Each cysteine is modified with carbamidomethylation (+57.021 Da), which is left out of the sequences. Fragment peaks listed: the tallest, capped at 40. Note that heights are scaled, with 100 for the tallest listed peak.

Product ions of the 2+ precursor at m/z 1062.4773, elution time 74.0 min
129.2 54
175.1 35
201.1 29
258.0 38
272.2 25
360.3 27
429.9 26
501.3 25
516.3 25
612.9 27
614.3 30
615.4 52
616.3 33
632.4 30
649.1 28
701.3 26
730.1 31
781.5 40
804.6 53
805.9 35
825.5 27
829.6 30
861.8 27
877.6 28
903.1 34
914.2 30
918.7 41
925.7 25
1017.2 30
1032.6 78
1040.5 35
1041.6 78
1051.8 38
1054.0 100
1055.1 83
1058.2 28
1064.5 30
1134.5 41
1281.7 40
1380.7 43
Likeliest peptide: EAAAGCAIVFACVGNDDDLR [strong, 90%]
Explained intensity: 29% | Neutral mass: 2122.940 Da | Order not shown by the fragments: E1-A2, A4-I8, A11-V13, G14-L19
Identified fragments:
m/z 175.1: y1
m/z 201.1: b2
m/z 272.2: b3
m/z 501.3: y4-NH3
m/z 632.4: y11-H2O^2
m/z 804.6: y7
m/z 825.5: b9-H2O
m/z 1054.0: parent-H2O^2
m/z 1134.5: y10
m/z 1281.7: y11
m/z 1380.7: y12

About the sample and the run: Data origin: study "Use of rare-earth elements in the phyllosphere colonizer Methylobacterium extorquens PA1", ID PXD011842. Derived from Methylorubrum extorquens PA1. Sample details: strain: PA1; material: bacterial cells. Digestion of the proteins employed trypsin. Setup: Orbitrap Fusion, HCD. The fragment scans are low resolution (about ±0.5 m/z).